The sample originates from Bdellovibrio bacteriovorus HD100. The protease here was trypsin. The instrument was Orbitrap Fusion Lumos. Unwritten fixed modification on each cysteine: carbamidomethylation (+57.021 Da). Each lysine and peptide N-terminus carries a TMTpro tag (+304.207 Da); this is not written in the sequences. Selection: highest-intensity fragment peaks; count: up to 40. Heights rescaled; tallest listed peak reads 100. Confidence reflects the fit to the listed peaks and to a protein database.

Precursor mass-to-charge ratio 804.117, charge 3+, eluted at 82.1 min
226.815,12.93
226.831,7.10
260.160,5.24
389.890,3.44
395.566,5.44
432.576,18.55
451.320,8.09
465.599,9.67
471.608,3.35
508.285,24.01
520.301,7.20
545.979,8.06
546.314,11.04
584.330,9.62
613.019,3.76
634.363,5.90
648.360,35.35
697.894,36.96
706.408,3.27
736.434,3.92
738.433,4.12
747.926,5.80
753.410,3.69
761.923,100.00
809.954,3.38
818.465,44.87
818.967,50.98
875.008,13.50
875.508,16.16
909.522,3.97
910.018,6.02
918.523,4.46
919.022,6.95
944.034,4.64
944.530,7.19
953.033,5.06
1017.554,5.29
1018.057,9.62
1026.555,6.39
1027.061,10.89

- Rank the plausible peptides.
  RAHELQQQVQILSSEVLGA
Posterior probability: 99%

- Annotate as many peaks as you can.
  y3 at 260.160, b6++ at 520.301, b7++ at 584.330, b8++ at 648.360, b9++ at 697.894, b10++ at 761.923, b11++ at 818.465, b12++ at 875.008, b13++ at 918.523, b15++ at 1026.555, b10-NH3++ at 753.410, b11-NH3++ at 809.954, b13-H2O++ at 909.522, b13-NH3++ at 910.018, b14-H2O++ at 953.033, b15-H2O++ at 1017.554, b15-NH3++ at 1018.057, b11++ M+1 at 818.967, b12++ M+1 at 875.508, b13++ M+1 at 919.022, b15++ M+1 at 1027.061

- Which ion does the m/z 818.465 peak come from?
  The ion observed at m/z 818.465 is b11++. It represents the first 11 residues (RAHELQQQVQI), charge 2+.

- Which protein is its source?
  Chemotaxis protein (B9G79_03120, A0A1Z3N586), residues 467 to 485.

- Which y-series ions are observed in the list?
  y3.

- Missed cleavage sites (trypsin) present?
  Yes, 1; the enzyme did not cut after R1.